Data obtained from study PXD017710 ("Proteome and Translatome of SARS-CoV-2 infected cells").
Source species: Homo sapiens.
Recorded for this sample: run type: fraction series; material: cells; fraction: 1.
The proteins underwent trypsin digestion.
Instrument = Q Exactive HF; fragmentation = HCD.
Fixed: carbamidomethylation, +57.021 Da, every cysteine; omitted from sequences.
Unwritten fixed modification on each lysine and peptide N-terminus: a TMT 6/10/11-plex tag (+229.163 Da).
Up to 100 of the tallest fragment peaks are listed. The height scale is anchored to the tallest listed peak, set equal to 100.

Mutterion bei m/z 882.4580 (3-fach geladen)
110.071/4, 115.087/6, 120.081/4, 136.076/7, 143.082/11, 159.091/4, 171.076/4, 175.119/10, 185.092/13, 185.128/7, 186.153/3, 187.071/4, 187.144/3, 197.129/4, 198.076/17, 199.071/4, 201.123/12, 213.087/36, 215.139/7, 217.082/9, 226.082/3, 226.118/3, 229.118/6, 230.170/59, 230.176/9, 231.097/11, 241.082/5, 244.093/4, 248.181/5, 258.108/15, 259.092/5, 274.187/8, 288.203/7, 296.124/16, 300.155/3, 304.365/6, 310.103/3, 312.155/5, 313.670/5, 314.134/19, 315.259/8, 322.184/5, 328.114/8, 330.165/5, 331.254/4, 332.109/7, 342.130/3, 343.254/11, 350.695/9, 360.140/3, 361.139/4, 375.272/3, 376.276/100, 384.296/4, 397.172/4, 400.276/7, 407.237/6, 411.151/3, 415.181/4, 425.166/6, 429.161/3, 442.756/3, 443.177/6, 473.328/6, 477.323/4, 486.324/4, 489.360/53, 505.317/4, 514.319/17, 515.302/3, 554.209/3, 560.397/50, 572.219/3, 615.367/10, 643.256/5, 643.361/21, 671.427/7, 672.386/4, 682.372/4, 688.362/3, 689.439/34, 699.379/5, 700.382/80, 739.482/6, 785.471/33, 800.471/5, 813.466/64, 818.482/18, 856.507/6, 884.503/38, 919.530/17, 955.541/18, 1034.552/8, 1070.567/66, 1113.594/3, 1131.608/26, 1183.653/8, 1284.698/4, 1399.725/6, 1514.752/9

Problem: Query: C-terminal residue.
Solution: Lysine, symbol K.

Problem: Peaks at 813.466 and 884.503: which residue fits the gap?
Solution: The spacing comes out at 71.037. That corresponds to alanine (A), residue mass 71.037.

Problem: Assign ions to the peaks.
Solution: 376.28 y1, 489.36 y2, 560.40 y3, 689.44 y4, 818.48 y5, 919.53 y6, 1034.55 y7, 1131.61 y8, 343.25 b1, 400.28 b2, 514.32 b3, 643.36 b4, 700.38 b5, 813.47 b6, 884.50 b7, 955.54 b8, 1070.57 b9, 1183.65 b10, 1284.70 b11, 1399.73 b12, 1514.75 b13, 671.43 y4-H2O, 800.47 y5-H2O, 1113.59 y8-H2O, 682.37 b5-H2O, 315.26 a1, 486.32 a3, 615.37 a4, 672.39 a5, 785.47 a6, 856.51 a7, 115.09 internal AA-CO, 143.08 internal AA, 185.09 internal DP-CO, 185.13 internal LA, 187.07 internal EG, 187.14 internal LT-CO, 197.13 internal LT-H2O, 199.07 internal TD-H2O, 201.12 internal DL-CO, 213.09 internal DP, 215.14 internal LT, 217.08 internal TD, 226.08 internal NE-H2O, 229.12 internal DL, 231.10 internal TE, 241.08 internal EE-H2O, 244.09 internal NE, 258.11 internal AAD, 259.09 internal EE, 296.12 internal PDT-H2O, 300.16 internal EGL, 312.16 internal DLT-H2O, 314.13 internal PDT, 328.11 internal DDP, 330.17 internal DLT, 332.11 internal TDD, 342.13 internal TEE-H2O, 360.14 internal TEE, 429.16 internal TDDP, 443.18 internal PDTE, 572.22 internal PDTEE, 643.26 internal PDTEEA, 230.17 intact tag

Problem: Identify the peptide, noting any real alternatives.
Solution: IGNEGLAADLTDDPDTEEALK (confidence 99%)

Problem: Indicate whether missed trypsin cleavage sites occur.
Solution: The peptide contains none.

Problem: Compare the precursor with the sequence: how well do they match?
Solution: By calculation the m/z is 882.4568, which means an error of +1.4 ppm.

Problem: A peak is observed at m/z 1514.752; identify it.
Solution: The ion observed at m/z 1514.752 is b13. It represents the first 13 residues (IGNEGLAADLTDD), charge 1+.